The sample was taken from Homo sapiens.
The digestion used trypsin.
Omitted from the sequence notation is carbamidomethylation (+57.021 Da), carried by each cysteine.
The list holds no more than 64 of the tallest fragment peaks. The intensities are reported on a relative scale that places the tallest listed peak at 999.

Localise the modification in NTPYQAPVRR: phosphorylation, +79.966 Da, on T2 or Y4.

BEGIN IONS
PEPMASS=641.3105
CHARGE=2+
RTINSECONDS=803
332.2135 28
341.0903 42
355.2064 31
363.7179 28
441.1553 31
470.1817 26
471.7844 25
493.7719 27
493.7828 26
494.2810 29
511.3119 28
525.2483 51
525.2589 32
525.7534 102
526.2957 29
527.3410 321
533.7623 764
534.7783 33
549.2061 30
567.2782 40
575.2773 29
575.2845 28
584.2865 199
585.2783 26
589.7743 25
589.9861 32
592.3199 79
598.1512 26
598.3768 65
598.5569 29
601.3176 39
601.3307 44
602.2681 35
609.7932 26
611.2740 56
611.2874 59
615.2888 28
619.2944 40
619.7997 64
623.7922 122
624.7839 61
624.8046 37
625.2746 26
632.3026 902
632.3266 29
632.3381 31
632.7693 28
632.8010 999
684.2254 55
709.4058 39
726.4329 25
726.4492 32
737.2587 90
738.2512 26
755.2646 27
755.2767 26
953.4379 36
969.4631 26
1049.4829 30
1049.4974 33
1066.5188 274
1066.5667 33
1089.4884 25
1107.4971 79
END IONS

The modified site is Y4, giving NTPY[Phospho]QAPVRR. The ions y(8)++ at 533.7623, y(7)+ at 969.4631 and y(8)+ at 1066.5188 fit Y4 and not T2.

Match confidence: confident, 99%
Fragment ions: {"632.8010": "precursor-NH3++", "632.3026": "precursor-H2O++", "533.7623": "y(8)++", "527.3410": "y(4)+", "1066.5188": "y(8)+", "584.2865": "y(9)++", "737.2587": "b(6)-H2O+", "1107.4971": "b(9)+", "592.3199": "precursor-H3PO4++", "598.3768": "y(5)+", "525.2483": "y(8)-NH3++", "341.0903": "int. PY[Phospho]", "709.4058": "y(6)-NH3+", "1049.4974": "y(8)-NH3+", "355.2064": "y(6)-NH3++", "575.2845": "y(9)-H2O++", "363.7179": "y(6)++", "755.2767": "b(6)+", "738.2512": "b(6)-NH3+", "969.4631": "y(7)+", "726.4329": "y(6)+", "1089.4884": "b(9)-H2O+"}